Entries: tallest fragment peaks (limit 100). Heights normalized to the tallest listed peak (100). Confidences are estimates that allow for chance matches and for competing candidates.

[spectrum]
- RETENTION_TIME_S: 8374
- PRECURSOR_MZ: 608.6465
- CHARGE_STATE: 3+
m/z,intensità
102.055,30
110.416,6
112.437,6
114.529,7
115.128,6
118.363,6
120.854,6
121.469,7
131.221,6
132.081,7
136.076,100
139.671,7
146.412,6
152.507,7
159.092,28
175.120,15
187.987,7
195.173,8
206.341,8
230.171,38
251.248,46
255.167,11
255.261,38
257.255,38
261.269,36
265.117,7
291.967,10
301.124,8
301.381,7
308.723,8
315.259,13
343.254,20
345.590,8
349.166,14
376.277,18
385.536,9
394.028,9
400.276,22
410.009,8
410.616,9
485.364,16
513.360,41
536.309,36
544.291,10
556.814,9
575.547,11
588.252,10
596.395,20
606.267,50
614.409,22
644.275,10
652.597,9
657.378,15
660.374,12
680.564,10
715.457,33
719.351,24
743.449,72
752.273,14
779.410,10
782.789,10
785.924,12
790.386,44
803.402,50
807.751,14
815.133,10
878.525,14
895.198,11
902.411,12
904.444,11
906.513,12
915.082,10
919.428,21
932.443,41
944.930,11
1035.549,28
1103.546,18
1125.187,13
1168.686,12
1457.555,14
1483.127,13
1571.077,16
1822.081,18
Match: (tmt)-LSEEDELGWC(cam)K(tmt), probability 0.90
Calculated mass: 1822.9177 Da
Backbone bonds with an ion: 6 of 10
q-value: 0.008
From protein: Protein kinase C and casein kinase substrate in neurons protein (MGAL_10B024475, A0A8B6CA66)
Protein positions: 549-559
Order taken from the database: S2-D5, G8-W9
Interpreted peaks:
b5: 803.402
b6: 932.443
intact tag: 230.171
y2: 536.309
imm. E: 102.055
imm. W: 159.092
b1: 343.254
y1: 376.277
a1: 315.259
a6: 904.444
y4: 779.410

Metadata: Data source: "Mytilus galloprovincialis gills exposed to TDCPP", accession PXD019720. Sample source (organism): Mytilus galloprovincialis. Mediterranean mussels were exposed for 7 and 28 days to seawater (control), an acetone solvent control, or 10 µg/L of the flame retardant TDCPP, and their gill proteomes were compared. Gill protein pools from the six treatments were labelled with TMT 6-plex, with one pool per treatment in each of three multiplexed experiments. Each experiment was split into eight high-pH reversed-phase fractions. Conditions of this sample: run type: fraction series; material: gills; mixed conditions: control, solvent control (acetone) and TDCPP 10 µg/L at 7 and 28 days; extract: high pH reversed-phase peptide fraction; fraction: fraction 3. Protein digestion was performed with trypsin. Instrument: LTQ Orbitrap Elite.